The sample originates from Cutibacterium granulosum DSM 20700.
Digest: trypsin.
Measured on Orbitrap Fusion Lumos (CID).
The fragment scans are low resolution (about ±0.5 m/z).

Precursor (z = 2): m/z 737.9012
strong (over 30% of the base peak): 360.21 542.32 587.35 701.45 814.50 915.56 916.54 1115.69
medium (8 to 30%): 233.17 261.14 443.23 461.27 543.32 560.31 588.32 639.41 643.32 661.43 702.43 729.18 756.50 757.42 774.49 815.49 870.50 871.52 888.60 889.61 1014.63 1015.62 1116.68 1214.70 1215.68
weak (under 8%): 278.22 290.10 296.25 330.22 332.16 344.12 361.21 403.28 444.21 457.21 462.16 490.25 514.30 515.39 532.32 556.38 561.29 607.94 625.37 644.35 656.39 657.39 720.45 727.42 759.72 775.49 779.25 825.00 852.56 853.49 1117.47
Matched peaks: y2 at 290.10; y3 at 403.28; y4 at 490.25; y5 at 587.35; y6 at 701.45; y7 at 814.50; y8 at 915.56; y9 at 1014.63; y10 at 1115.69; y11 at 1214.70; y11²⁺ at 607.94; b2 at 261.14; b3 at 360.21; b4 at 461.27; b5 at 560.31; b6 at 661.43; b7 at 774.49; b8 at 888.60; b4-H2O at 443.23; b5-H2O at 542.32; b6-H2O at 643.32; b7-H2O at 756.50; b8-H2O at 870.50; a2 at 233.17; a3 at 332.16; a5 at 532.32; parent-H2O²⁺ at 729.18; b3 13C at 361.21; b4-H2O 13C at 444.21; b4 13C at 462.16; b5-H2O 13C at 543.32; b5 13C at 561.29; y5 13C at 588.32; b6-H2O 13C at 644.35; y6 13C at 702.43; b7-H2O 13C at 757.42; b7 13C at 775.49; y7 13C at 815.49; b8 13C at 889.61; y8 13C at 916.54; y9 13C at 1015.62; y10 13C at 1116.68; y11 13C at 1215.68
Proposed sequence: M(ox)IVTVTLNPSIDR (99%)
Chemical formula: C63H111N17O21S
Calculated mass: 1473.7861 Da
Bond coverage: 10 of 12
Neutral mass: 1473.788 Da